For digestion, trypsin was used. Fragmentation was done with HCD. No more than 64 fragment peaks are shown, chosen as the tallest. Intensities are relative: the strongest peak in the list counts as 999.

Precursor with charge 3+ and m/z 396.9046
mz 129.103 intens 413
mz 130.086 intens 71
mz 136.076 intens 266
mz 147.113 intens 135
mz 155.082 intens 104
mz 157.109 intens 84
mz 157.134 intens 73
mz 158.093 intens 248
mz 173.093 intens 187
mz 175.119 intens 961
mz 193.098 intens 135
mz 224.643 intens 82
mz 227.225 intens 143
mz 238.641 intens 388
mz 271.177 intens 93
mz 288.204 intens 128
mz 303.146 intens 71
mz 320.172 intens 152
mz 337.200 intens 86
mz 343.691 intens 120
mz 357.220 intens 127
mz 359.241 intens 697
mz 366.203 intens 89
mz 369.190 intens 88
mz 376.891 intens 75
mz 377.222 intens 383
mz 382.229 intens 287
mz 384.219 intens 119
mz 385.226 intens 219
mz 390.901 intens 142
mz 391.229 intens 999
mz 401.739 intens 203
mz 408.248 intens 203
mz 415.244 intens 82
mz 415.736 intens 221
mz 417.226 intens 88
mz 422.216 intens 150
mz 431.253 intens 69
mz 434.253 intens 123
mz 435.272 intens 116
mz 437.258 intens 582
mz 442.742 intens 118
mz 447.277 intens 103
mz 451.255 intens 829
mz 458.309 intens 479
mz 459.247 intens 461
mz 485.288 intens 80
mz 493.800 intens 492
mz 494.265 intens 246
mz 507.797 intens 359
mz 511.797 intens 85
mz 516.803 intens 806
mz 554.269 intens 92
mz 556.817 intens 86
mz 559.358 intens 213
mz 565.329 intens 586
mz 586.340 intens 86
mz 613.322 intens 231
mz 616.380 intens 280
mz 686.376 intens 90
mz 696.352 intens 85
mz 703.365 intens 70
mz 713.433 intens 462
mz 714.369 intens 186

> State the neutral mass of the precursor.
Applying (m/z − 1.00728) × 3 yields 1187.692 Da.

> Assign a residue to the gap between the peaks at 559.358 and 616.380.
Between the peaks lies a gap of 57.022, matching glycine (G), for which the residue mass is 57.021.

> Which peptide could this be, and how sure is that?
RYRPGTVALR - 99%

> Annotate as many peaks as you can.
175.119 [y1], 288.204 [y2], 359.241 [y3], 458.309 [y4], 559.358 [y5], 616.380 [y6], 713.433 [y7], 357.220 [y7^2], 435.272 [y8^2], 516.803 [y9^2], 320.172 [b2], 238.641 [b3^2], 366.203 [b6^2], 415.736 [b7^2], 451.255 [b8^2], 507.797 [b9^2], 157.109 [y1-H2O], 158.093 [y1-NH3], 271.177 [y2-NH3], 303.146 [b2-NH3], 459.247 [b3-NH3], 613.322 [b5-NH3], 714.369 [b6-NH3], 442.742 [b8-NH3^2], 390.901 [p-H2O^3], 391.229 [p-NH3^3], 155.082 [int(PG)], 417.226 [int(YRP)], 136.076 [imm Y]